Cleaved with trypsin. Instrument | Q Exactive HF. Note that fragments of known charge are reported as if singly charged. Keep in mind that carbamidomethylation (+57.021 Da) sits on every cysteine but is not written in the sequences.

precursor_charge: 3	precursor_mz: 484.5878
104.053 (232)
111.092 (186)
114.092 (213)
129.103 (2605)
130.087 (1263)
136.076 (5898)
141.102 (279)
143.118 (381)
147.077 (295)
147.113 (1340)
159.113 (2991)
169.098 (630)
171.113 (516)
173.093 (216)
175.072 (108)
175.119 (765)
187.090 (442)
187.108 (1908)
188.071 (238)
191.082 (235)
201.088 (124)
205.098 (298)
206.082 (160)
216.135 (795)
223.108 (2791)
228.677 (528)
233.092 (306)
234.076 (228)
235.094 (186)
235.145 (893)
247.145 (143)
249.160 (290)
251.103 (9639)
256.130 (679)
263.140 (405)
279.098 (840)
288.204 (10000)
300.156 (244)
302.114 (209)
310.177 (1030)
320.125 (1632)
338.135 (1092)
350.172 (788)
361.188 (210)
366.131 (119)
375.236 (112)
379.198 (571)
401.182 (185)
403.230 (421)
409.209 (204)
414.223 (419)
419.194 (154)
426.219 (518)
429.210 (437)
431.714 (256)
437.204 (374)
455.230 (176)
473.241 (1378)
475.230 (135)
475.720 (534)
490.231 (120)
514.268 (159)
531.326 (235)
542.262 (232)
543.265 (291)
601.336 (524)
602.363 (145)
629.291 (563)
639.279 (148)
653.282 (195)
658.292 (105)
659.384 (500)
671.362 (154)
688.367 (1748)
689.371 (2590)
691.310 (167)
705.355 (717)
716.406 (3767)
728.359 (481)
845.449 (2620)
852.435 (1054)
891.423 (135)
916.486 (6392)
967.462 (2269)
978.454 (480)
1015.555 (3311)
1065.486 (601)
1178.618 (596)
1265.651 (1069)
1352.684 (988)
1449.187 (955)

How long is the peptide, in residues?
Number of residues: 14.

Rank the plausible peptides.
VSSYVAEGGAKDIR
Estimated probability: 99%

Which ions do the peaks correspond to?
136.076 immonium Y; 143.118 int VA-CO; 147.077 int SS-CO; 159.113 a2; 169.098 b2-H2O; 171.113 int VA; 173.093 int AE-CO; 175.072 int SS; 175.119 y1; 187.108 b2; 201.088 int AE; 223.108 int SY-CO; 233.092 int SY-H2O; 235.145 int YV-CO; 251.103 int SY; 256.130 b3-H2O; 263.140 int YV; 288.204 y2; 300.156 int VAE; 320.125 int SSY-H2O; 338.135 int SSY; 350.172 int SYV; 403.230 y3; 409.209 a4; 414.223 y8-H2O++; 419.194 b4-H2O; 437.204 b4; 531.326 y4; 602.363 y5; 659.384 y6; 716.406 y7; 845.449 y8; 916.486 y9; 1015.555 y10; 1178.618 y11; 1265.651 y12; 1352.684 y13

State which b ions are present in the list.
b2 and b4.

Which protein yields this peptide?
Aldehyde dehydrogenase family 16 member A1 (Aldh16a1, Q571I9), residues 554 to 567.

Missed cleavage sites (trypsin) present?
After K11; 1 in total.

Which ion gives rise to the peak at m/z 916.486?
The ion y9 gives the peak at m/z 916.486; it corresponds to the last 9 residues (AEGGAKDIR), charge 1+.